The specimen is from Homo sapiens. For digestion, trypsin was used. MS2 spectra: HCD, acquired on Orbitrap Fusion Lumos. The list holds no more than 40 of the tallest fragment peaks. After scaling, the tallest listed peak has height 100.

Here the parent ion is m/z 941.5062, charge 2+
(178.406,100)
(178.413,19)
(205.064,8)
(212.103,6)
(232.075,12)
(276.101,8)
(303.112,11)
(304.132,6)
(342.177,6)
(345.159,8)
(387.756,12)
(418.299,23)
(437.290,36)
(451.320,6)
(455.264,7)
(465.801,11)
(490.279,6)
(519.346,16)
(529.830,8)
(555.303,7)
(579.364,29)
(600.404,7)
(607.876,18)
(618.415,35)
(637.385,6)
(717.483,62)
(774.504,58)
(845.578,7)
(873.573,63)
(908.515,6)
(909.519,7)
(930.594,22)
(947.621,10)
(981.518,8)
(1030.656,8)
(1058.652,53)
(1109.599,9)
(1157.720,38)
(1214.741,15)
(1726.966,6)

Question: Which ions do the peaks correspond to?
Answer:
- 205.064: internal GM[Oxidation]
- 232.075: internal AC[Carbamidomethyl]
- 276.101: internal GM[Oxidation]A
- 303.112: internal AC[Carbamidomethyl]A
- 304.132: internal VGM[Oxidation]
- 342.177: internal GVGQ
- 345.159: internal C[Carbamidomethyl]AI
- 418.299: b(1)
- 519.346: b(2)
- 600.404: b(3)-H2O
- 618.415: b(3)
- 717.483: b(4)
- 774.504: b(5)
- 845.578: a(6)
- 873.573: b(6)
- 930.594: b(7)
- 1030.656: a(8)
- 1058.652: b(8)
- 1157.720: b(9)
- 1214.741: b(10)

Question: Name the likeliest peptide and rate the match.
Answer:
#1 [TMTpro]-ITVVGVGQVGM[Oxidation]AC[Carbamidomethyl]AIS (99%)

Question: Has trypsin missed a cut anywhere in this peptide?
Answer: No missed sites.